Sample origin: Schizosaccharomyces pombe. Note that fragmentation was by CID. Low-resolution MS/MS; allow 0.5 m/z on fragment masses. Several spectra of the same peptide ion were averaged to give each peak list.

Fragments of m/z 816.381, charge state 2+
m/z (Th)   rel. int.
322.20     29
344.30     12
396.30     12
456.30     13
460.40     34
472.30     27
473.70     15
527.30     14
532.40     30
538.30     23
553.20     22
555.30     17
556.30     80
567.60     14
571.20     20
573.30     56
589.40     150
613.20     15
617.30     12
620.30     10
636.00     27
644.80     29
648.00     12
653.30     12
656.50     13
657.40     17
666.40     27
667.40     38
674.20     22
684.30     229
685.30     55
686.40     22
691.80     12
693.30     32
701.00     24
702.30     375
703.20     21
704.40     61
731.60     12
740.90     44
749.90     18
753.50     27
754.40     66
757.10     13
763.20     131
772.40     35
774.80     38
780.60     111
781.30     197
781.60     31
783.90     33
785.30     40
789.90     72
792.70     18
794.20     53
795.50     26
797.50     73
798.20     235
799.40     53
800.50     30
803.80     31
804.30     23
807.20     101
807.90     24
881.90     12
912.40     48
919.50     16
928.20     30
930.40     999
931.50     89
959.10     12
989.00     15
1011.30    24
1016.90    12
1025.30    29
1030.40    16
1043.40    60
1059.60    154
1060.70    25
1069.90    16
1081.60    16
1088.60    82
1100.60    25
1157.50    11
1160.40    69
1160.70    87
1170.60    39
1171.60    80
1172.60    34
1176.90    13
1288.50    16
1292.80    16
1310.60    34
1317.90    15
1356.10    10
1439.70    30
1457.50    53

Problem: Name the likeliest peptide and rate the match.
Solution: DIDQTEPEDGPLFR
Probability correct: 99%

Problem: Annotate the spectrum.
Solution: y2 at 322.20; y4 at 532.40; y5 at 589.40; y6 at 704.40; y8 at 930.40; y9 at 1059.60; y10 at 1160.70; y11++ at 644.80; b4 at 472.30; b5 at 573.30; b6 at 702.30; b9 at 1043.40; b10 at 1100.60; b12 at 1310.60; b13 at 1457.50; y8-H2O at 912.40; b5-NH3 at 556.30; b6-H2O at 684.30; b7-H2O at 781.30; b9-H2O at 1025.30; b13-H2O at 1439.70; a6 at 674.20; precursor-H2O++ at 807.20; b6 iso1 at 703.20; y8 iso1 at 931.50; y9 iso1 at 1060.70

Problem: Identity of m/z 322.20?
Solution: The peak at m/z 322.20 is y2: the last 2 residues (FR), charge 1+.